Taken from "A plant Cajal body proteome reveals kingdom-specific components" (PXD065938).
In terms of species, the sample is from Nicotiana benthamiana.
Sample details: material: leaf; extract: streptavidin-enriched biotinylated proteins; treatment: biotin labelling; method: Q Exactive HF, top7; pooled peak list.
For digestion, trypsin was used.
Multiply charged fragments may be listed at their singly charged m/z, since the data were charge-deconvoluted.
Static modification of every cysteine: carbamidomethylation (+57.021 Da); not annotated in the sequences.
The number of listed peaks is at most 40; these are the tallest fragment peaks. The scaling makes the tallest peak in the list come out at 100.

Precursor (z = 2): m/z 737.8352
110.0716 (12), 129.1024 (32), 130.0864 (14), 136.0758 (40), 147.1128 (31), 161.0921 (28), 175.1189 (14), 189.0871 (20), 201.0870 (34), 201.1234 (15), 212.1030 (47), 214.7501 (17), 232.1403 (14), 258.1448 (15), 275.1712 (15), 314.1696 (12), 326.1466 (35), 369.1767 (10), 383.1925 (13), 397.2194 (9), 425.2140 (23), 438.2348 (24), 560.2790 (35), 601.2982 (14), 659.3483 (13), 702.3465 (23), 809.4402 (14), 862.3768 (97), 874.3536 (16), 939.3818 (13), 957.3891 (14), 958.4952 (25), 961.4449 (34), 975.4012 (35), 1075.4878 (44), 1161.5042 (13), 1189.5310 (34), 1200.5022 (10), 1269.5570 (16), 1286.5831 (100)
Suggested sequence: TSPNNVCTYYQK - confident
Modifications: only the fixed ones
Formula: C63H95N17O22S
Mass error: +0.0 ppm
Explained intensity: 68%
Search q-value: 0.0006
Measured neutral mass: 1473.656 Da
Order not shown by the fragments: T1-S2
Peak labels:
| m/z | ion |
|---|---|
| 1286.5831 | y(10) |
| 862.3768 | y(6) |
| 212.1030 | int. PN |
| 1075.4878 | y(8) |
| 136.0758 | imm(Y) |
| 326.1466 | int. PNN |
| 961.4449 | y(7) |
| 1189.5310 | y(9) |
| 129.1024 | y(1)-H2O |
| 147.1128 | y(1) |
| 161.0921 | a(2) |
| 438.2348 | y(3) |
| 702.3465 | y(5) |
| 425.2140 | int. PNNV |
| 189.0871 | b(2) |
| 1269.5570 | y(10)-NH3 |
| 275.1712 | y(2) |
| 258.1448 | a(3) |
| 601.2982 | y(4) |
| 130.0864 | y(1)-NH3 |
| 1200.5022 | b(10) |